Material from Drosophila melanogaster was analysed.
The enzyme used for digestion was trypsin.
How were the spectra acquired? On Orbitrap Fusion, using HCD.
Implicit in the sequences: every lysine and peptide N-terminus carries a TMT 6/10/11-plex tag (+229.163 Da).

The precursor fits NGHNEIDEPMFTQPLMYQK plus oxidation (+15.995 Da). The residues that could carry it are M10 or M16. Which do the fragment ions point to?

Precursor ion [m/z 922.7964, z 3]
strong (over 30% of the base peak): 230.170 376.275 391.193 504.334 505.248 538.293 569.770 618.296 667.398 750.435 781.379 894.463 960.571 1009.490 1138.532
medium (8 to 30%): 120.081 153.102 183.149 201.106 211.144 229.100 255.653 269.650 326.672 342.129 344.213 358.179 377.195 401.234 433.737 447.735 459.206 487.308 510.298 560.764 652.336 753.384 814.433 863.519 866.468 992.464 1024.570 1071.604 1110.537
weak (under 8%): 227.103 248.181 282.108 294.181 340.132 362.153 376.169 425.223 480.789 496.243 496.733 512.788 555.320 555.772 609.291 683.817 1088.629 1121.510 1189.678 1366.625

The modified residue is M16: NGHNEIDEPMFTQPLM[+15.9949]YQK. Looking at b10^2 at 683.817, y4 at 814.433 and y6 at 1024.570, the match is with M16, not with M10.

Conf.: very high
Peak labels:
120.081  immonium F
183.149  int(PL-CO)
201.106  int(PM-CO)
211.144  int(PL)
227.103  int(EP)
229.100  int(PM)
230.170  intact tag
269.650  b3^2
326.672  b4^2
342.129  int(DEP)
344.213  b1
358.179  int(PLM[+15.9949])
376.169  int(PMF)
376.275  y1
391.193  b5^2
401.234  b2
447.735  b6^2
480.789  y6-CH4SO^2
487.308  y2-NH3
496.243  b7-H2O^2
496.733  b7-NH3^2
504.334  y2
505.248  b7^2
510.298  a3
512.788  y6^2
538.293  b3
560.764  b8-H2O^2
569.770  b8^2
609.291  b9-H2O^2
618.296  b9^2
652.336  b4
667.398  y3
683.817  b10^2
750.435  y4-CH4SO
753.384  a5
781.379  b5
814.433  y4
863.519  y5-CH4SO
866.468  a6
894.463  b6
960.571  y6-CH4SO
992.464  b7-NH3
1009.490  b7
1024.570  y6
1088.629  y7-CH4SO
1110.537  a8
1121.510  b8-NH3
1138.532  b8
1189.678  y8-CH4SO
1366.625  b10